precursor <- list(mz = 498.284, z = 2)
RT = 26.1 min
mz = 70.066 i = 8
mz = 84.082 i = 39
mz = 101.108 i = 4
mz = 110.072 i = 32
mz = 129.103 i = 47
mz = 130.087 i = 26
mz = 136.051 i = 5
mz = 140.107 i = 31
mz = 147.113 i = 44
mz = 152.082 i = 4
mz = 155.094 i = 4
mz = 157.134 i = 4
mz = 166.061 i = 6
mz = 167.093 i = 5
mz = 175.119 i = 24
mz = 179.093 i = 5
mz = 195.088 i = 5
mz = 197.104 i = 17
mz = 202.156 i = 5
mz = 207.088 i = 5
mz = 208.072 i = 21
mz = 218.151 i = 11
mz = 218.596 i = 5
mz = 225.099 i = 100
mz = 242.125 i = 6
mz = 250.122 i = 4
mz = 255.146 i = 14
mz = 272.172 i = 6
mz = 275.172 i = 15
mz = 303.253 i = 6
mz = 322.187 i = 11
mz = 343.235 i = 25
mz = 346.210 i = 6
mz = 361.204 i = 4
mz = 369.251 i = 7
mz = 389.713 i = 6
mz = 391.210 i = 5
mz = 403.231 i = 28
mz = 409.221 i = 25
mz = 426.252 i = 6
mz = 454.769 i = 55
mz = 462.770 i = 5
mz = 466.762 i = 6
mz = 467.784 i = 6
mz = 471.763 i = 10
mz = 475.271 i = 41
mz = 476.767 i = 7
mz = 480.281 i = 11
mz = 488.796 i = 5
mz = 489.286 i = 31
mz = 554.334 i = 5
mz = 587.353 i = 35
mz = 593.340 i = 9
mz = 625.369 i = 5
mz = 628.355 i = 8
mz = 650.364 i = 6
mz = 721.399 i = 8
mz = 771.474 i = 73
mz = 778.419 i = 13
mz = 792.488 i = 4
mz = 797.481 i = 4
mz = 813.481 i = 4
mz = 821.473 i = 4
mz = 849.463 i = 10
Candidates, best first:
1. SHK[Propionyl]K[Propionyl]GAGAK, probability 90%
Monoisotopic mass: 994.5560 Da
Observed mass: 994.553 Da
Order not shown by the fragments: none
Peak identities:
84.082,immonium K-17
101.108,immonium K
110.072,immonium H
129.103,y1-18
130.087,y1-17
147.113,y1
197.104,a2
207.088,b2-18
218.151,y2
225.099,b2
275.172,y3
322.187,internal HK[Propionyl]
346.210,y4
361.204,b6^2
369.251,internal K[Propionyl]K[Propionyl]
389.713,b7^2
391.210,b3-18
403.231,y5
409.221,b3
454.769,y8^2
489.286,parent-18^2
587.353,y6
593.340,b4
650.364,b5
721.399,b6
771.474,y7
778.419,b7
849.463,b8

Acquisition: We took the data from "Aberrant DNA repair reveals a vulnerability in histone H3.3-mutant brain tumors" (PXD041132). The sample was prepared from Homo sapiens. Conditions of this sample: strain: U2OS; material: cells (histone gel bands from total extract). Protein digestion was performed with trypsin. Spectra from Q Exactive HF, fragmentation method HCD.